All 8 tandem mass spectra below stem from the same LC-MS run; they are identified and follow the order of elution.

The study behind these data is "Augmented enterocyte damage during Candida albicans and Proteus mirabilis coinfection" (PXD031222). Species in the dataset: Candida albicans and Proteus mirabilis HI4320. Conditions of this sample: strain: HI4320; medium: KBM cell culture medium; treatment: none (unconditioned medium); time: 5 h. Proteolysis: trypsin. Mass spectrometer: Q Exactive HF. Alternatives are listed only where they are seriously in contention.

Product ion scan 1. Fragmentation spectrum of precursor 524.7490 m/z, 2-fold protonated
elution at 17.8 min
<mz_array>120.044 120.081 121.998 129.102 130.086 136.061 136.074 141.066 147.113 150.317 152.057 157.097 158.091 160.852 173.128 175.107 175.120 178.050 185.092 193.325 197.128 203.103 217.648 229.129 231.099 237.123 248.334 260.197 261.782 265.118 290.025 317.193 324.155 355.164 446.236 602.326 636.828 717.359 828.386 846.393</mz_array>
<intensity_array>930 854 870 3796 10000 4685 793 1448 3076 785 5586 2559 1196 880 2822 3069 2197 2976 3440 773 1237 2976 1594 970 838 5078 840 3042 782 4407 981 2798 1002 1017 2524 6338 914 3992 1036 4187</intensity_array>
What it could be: {"TTEDGVEAAR": "very strong"}
Modifications: none | Theoretical neutral mass: 1047.4833 Da | Share of listed intensity explained: 35% | Protein: Exported protein (PMI0667, B4ET06) | Residues: 32-41
Fragment ions: y1-NH3+ (158.091); a2+ (175.107); y1+ (175.120); b2-H2O+ (185.092); b2+ (203.103); y2-NH3+ (229.129); y3+ (317.193); y4+ (446.236); y6+ (602.326); y7+ (717.359); y8-H2O+ (828.386); y8+ (846.393)

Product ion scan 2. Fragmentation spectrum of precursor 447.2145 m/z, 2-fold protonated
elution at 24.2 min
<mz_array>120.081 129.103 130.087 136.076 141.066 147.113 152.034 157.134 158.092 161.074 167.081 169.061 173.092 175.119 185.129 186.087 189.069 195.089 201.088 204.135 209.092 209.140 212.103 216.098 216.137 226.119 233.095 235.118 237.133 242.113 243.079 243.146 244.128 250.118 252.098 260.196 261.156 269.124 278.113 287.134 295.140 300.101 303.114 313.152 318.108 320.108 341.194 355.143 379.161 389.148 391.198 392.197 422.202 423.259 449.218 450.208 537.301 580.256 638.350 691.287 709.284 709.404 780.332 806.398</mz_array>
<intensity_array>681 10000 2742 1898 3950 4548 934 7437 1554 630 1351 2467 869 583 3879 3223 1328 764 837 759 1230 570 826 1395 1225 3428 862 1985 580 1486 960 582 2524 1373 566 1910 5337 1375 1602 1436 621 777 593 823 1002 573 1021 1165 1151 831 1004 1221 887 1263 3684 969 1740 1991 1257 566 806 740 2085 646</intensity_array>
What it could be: {"LAEMGMNK": "very strong"}
Modifications: none | Theoretical neutral mass: 892.4147 Da | Share of listed intensity explained: 45% | Protein: Asparagine--tRNA ligase (asnS, B4EVB9) | Residues: 407-414
Fragment ions: y1-H2O+ (129.103); y1-NH3+ (130.087); y1+ (147.113); a2+ (157.134); b2+ (185.129); y2-H2O+ (243.146); y2-NH3+ (244.128); y2+ (261.156); int. GMN (303.114); int. MGM (320.108); int. AEMG (389.148); y3+ (392.197); y4+ (449.218); y5+ (580.256); y6-H2O+ (691.287); y7+ (780.332)

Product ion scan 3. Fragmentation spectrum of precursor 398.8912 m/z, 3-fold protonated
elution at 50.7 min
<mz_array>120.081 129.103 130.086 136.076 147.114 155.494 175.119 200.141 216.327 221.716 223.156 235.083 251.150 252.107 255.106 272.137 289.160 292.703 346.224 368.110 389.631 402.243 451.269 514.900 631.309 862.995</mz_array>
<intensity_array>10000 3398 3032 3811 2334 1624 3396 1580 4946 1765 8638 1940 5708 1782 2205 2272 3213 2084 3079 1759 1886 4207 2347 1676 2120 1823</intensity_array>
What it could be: {"HIISINDLNR": "very strong"}
Modifications: none | Theoretical neutral mass: 1193.6517 Da | Share of listed intensity explained: 42% | Protein: Aspartate carbamoyltransferase catalytic subunit (pyrB, B4F2M2) | Residues: 9-18
Fragment ions: y1+ (175.119); a2+ (223.156); b2+ (251.150); y2-NH3+ (272.137); y2+ (289.160); b3-H2O+ (346.224); y3+ (402.243); b4+ (451.269); y5+ (631.309)

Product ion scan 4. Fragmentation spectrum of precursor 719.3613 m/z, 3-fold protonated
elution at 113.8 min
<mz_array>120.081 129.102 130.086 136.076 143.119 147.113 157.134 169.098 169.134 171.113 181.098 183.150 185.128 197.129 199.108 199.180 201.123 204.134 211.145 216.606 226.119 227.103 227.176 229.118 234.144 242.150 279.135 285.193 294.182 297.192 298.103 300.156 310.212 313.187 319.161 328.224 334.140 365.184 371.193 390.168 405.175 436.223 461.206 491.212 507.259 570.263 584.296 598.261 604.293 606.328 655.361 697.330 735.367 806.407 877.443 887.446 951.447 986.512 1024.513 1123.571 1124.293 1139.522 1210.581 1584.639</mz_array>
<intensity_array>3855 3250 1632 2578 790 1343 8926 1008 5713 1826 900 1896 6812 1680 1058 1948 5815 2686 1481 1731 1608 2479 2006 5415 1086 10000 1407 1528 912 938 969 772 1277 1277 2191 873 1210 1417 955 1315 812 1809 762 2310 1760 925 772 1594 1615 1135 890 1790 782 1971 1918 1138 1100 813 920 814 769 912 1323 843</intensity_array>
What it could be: {"ALGAPVPEYAHVSM[+15.9949]ILGDDGK": "strong"}
Modifications: oxidation on M14 | Theoretical neutral mass: 2155.0620 Da | Share of listed intensity explained: 46% | Protein: Glutamate--tRNA ligase (gltX, B4EZQ7) | Residues: 217-237
Fragment ions: y1-H2O+ (129.102); y1-NH3+ (130.086); immonium Y (136.076); y1+ (147.113); a2+ (157.134); b2+ (185.128); y2+ (204.134); int. GAP (226.119); b3+ (242.150); a4+ (285.193); int. PVP (294.182); b4+ (313.187); y3+ (319.161); int. PEY (390.168); int. PEYA (461.206); y5+ (491.212); int. PEYAH (598.261); y6+ (604.293); int. PEYAHV (697.330); y9-CH4SO+ (887.446); y9+ (951.447); y10-CH4SO+ (986.512); y11-CH4SO+ (1123.571)
Apparently also in the isolation window: VEADFAAEVAAMSK [z=2] - b2+ (229.118); y2+ (234.144); b3+ (300.156); y3+ (365.184); y4+ (436.223); y5+ (507.259); y6+ (606.328); y7+ (735.367); y8+ (806.407); y9+ (877.443); y10+ (1024.513); y12+ (1210.581)

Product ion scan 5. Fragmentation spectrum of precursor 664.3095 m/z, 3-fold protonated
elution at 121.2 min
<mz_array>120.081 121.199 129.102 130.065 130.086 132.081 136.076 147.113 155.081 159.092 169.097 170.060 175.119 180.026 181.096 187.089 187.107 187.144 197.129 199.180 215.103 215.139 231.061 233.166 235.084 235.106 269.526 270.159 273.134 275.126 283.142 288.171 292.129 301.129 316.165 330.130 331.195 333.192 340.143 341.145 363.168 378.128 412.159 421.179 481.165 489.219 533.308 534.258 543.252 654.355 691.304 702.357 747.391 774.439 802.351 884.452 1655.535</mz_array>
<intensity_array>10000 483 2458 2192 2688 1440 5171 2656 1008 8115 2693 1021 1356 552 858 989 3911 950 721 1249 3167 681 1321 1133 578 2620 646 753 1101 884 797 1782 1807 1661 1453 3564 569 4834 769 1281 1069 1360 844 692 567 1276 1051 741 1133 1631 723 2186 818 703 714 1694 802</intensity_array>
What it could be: {"VDDFYQAMHHVDSIWK": "strong"}
Modifications: none | Theoretical neutral mass: 1989.9043 Da | Share of listed intensity explained: 58% | Protein: Hydrolase (PMI0600, B4ESU0) | Residues: 142-157
Fragment ions: immonium F (120.081); y1-H2O+ (129.102); y1-NH3+ (130.086); immonium Y (136.076); y1+ (147.113); immonium W (159.092); a2+ (187.107); b2+ (215.103); int. DD (231.061); int. HH (275.126); int. YQ (292.129); y2-NH3+ (316.165); b3+ (330.130); y2+ (333.192); int. AMH (340.143); int. YQA (363.168); int. DDF (378.128); int. HHVD (489.219); y4+ (533.308)

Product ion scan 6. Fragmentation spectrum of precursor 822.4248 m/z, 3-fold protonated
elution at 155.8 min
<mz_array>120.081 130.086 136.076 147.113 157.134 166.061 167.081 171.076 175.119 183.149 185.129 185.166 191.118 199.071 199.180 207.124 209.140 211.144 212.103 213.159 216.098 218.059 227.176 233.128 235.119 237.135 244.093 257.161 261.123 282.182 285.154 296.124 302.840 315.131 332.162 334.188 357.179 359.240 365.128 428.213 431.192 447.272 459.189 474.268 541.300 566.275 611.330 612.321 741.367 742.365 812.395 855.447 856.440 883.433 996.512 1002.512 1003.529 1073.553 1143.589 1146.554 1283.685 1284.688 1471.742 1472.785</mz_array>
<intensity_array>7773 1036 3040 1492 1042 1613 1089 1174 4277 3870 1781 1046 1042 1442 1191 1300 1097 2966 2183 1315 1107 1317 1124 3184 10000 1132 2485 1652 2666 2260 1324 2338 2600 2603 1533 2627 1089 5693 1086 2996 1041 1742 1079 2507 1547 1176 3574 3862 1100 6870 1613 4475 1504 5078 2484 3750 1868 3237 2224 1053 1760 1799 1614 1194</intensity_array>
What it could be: {"ESPYAPHVISTPLAFLMHDALR": "strong"}
Modifications: none | Theoretical neutral mass: 2464.2573 Da | Share of listed intensity explained: 43% | Protein: Penicillin-binding protein 1A (mrcA, B4F031) | Residues: 668-689
Fragment ions: immonium F (120.081); immonium Y (136.076); y1+ (175.119); b2-H2O+ (199.071); int. PLA (282.182); b3-H2O+ (296.124); int. PYA (332.162); int. PHV (334.188); y3+ (359.240); int. PHVI (447.272); b4-H2O+ (459.189); y4+ (474.268); int. PYAPH (566.275); y5+ (611.330); y6+ (742.365); y7+ (855.447); b18++ (996.512); y8+ (1002.512); y9+ (1073.553); y11+ (1283.685); y11+ M+1 (1284.688)
Apparently also in the isolation window: IADQLIVGGGIANTFIAAEGHSVGR [z=3] - b2+ (185.129); b4+ (428.213); b5+ (541.300); y6+ (612.321); y7+ (741.367); y8+ (812.395); y9+ (883.433); y11+ (1143.589)

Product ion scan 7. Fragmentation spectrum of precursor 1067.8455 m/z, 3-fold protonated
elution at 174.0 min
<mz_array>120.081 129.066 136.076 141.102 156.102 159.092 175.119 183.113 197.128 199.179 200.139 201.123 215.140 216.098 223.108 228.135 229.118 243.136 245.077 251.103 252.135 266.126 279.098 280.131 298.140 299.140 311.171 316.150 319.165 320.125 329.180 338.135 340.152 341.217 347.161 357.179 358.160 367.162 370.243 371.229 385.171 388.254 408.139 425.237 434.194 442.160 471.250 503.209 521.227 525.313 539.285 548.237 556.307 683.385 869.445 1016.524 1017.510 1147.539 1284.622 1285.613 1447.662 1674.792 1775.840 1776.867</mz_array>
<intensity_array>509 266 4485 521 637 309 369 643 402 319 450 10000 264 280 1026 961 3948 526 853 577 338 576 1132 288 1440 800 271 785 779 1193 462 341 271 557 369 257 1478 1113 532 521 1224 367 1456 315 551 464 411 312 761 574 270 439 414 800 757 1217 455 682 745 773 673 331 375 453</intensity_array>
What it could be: {"DISSYYDELINLTNLYHMFGEGTHQIK": "strong"}
Modifications: none | Theoretical neutral mass: 3200.5125 Da | Share of listed intensity explained: 79% | Protein: ribonucleoside-diphosphate reductase (nrdB, B4EZ32) | Residues: 153-179
Fragment ions: immonium F (120.081); immonium Y (136.076); int. LT-H2O (197.128); int. IN-CO (200.139); a2+ (201.123); int. LT (215.140); int. TN (216.098); int. SY-CO (223.108); int. IN (228.135); b2+ (229.118); int. EL (243.136); int. DE (245.077); int. SY (251.103); int. HQ (266.126); int. YD (279.098); b3-H2O+ (298.140); int. NLT-H2O (311.171); b3+ (316.150); int. SSY-H2O (320.125); int. NLT (329.180); int. SSY (338.135); int. DEL-H2O (340.152); int. LIN (341.217); int. DEL (358.160); y3-H2O+ (370.243); y3-NH3+ (371.229); b4-H2O+ (385.171); y3+ (388.254); int. YDE (408.139); int. YYD (442.160); y4+ (525.313); b5-H2O+ (548.237); y6+ (683.385); y8+ (869.445); y9+ (1016.524); y10+ (1147.539); y11+ (1284.622); y12+ (1447.662); y14+ (1674.792); y15+ (1775.840)

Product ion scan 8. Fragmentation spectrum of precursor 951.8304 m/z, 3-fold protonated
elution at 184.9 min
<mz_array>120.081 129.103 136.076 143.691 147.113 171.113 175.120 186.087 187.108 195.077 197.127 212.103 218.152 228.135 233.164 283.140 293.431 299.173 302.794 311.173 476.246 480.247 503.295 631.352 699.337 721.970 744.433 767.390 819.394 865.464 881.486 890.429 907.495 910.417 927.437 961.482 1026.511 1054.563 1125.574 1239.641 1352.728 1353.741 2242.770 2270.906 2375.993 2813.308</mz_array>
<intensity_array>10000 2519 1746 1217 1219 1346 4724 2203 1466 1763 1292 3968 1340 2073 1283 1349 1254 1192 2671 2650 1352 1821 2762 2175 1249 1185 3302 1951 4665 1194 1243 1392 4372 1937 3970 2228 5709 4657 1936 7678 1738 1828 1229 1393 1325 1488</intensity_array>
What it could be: {"VPANTSLDEVVQTFIGQFYLQGSAIR": "strong"}
Modifications: none | Theoretical neutral mass: 2852.4709 Da | Share of listed intensity explained: 60% | Protein: UvrABC system protein C (uvrC, B4EXV4) | Residues: 286-311
Fragment ions: immonium F (120.081); immonium Y (136.076); int. IG (171.113); y1+ (175.120); int. AN (186.087); b2+ (197.127); int. VQ (228.135); int. PAN (283.140); int. VQTF (476.246); y5+ (503.295); y6+ (631.352); y7+ (744.433); y8+ (907.495); b9-NH3+ (910.417); b9+ (927.437); b10+ (1026.511); y9+ (1054.563); b11+ (1125.574); y11+ (1239.641); y12+ (1352.728); y12+ M+1 (1353.741)